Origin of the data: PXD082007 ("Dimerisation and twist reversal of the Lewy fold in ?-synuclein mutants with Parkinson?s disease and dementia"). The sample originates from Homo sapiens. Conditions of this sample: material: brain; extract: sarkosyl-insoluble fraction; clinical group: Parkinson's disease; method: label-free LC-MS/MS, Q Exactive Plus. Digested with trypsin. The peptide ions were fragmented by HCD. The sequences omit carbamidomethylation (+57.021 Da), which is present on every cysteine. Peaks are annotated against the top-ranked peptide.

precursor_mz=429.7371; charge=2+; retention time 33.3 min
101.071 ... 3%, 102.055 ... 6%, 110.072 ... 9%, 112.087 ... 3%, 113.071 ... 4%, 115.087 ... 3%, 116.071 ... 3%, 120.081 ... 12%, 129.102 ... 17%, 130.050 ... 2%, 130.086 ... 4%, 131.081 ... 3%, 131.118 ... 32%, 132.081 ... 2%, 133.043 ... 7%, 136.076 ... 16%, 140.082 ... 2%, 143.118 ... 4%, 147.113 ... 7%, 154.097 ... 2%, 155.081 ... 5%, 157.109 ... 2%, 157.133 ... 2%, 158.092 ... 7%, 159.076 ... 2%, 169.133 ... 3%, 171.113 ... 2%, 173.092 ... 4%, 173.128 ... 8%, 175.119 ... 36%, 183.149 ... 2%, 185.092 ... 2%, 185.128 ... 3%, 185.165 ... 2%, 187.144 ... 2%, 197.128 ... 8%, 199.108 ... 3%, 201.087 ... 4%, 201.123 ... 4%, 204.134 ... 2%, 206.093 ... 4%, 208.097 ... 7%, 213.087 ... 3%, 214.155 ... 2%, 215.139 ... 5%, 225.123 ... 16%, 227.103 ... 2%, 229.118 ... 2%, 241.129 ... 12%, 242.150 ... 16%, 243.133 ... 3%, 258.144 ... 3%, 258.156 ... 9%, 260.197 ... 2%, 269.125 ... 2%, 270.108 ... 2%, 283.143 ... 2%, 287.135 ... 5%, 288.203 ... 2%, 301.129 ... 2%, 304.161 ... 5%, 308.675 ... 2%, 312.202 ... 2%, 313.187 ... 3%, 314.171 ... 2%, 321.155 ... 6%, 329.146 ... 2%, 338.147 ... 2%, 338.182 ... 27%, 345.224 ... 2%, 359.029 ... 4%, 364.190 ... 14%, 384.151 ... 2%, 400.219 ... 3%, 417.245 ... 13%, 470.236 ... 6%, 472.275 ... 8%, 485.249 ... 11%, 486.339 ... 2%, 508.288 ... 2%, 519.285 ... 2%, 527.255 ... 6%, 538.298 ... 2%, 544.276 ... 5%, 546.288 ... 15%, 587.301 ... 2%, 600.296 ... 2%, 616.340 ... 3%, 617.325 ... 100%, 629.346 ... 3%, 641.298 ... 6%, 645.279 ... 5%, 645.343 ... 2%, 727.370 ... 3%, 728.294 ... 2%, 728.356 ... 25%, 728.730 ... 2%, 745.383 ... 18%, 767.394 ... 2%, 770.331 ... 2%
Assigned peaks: 175.119 = y_1 +R, 304.161 = y_2 +E, 417.245 = y_3 +L, 546.288 = y_4 +E, 617.325 = y_5 +A, 745.383 = y_6 +Q, 242.150 = b_2 +LQ, 313.187 = b_3 +A, 157.109 = y_1-H2O, 158.092 = y_1-NH3, 287.135 = y_2-NH3, 400.219 = y_3-NH3, 600.296 = y_5-NH3, 727.370 = y_6-H2O, 728.356 = y_6-NH3, 364.190 = y_6-H2O²⁺, 225.123 = b_2-NH3, 214.155 = a_2, 173.092 = int(AE-CO), 201.087 = int(AE), 215.139 = int(EL-CO), 243.133 = int(EL), 314.171 = int(AEL), 329.146 = int(QAE), 101.071 = imm. Q, 102.055 = imm. E, 112.087 = imm. R-NH3
ID: LQAELER
Match confidence: high
Next best: IQAELER - very low
The I/L forms fit the peaks equally well.
Mass error: -1.2 ppm
Share of listed intensity explained: 47%
Order not fixed by the main ion series: none